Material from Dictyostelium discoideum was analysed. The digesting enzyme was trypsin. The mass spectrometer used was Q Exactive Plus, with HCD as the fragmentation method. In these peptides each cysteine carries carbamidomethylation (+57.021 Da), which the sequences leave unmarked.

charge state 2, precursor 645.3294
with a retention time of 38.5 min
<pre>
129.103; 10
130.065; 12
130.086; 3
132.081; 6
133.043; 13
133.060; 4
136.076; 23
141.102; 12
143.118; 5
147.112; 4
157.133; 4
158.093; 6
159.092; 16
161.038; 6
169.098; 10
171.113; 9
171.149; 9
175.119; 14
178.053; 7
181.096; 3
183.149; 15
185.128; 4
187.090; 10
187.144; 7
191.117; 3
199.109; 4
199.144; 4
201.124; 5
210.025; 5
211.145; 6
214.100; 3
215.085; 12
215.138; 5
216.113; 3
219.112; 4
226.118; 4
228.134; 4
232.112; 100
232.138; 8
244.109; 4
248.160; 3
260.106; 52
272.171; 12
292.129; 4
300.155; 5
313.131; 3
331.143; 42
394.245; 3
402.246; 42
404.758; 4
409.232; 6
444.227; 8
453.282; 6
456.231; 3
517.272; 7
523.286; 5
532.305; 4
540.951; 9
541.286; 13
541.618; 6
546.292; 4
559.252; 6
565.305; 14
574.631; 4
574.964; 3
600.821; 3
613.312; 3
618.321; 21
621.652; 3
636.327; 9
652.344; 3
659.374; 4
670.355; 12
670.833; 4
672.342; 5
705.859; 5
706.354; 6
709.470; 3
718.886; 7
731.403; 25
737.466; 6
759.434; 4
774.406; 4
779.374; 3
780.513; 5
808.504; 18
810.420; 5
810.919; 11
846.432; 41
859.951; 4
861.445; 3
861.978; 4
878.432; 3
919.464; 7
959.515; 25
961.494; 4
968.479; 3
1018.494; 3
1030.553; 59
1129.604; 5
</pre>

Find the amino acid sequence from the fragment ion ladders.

For the precursor at m/z 645.3294 in charge state 2+, the neutral mass is 1288.644 Da.

y fragments, read from the C-terminus, starting with one water and one proton (19.018):
y1 175.119: +156.101 = R
y2 232.138: +57.019 = G
y4 402.246: +170.108 = possibly A + V, or G + L/I
y5 517.272: +115.026 = D
y6 618.321: +101.049 = T
y7 731.403: +113.082 = L/I
y8 846.432: +115.029 = D
y9 959.515: +113.083 = L/I
y10 1030.553: +71.038 = A
Going from the last y ion to the whole peptide (MH+): 259.10 = possibly C(+57.02) + V, or M + Q

Stepping through the b ions from the N-terminus, beginning from a proton (1.007):
b2 260.106: +259.099 = possibly C(+57.02) + V, or M + Q
b3 331.143: +71.037 = A
b4 444.227: +113.084 = L/I
b5 559.252: +115.025 = D
b6 672.342: +113.090 = L/I

Putting the steps together: [259.099]ALDLTD[170.108]GR. This is not a full sequence. L = Leu or Ile.

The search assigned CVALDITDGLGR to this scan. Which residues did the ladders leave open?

C(+57.02)V accounts for the 259.099 gap (calc. 259.099).
GL accounts for the 170.108 gap (calc. 170.106).
The peptide's calculated mass is 1288.645 Da.

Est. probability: 99%
Assigned peaks: {"133.043": "a1", "143.118": "VA-CO internal", "157.133": "AL-CO internal", "158.093": "y1-NH3", "171.113": "VA internal", "175.119": "y1", "185.128": "AL internal", "187.144": "IT-CO internal", "215.138": "IT internal", "228.134": "GLG internal", "232.112": "a2", "232.138": "y2", "260.106": "b2", "300.155": "ALD internal", "313.131": "b3-H2O", "331.143": "b3", "402.246": "y4", "444.227": "b4", "517.272": "y5", "559.252": "b5", "618.321": "y6", "636.327": "p-H2O²⁺", "672.342": "b6", "731.403": "y7", "846.432": "y8", "959.515": "y9", "1030.553": "y10"}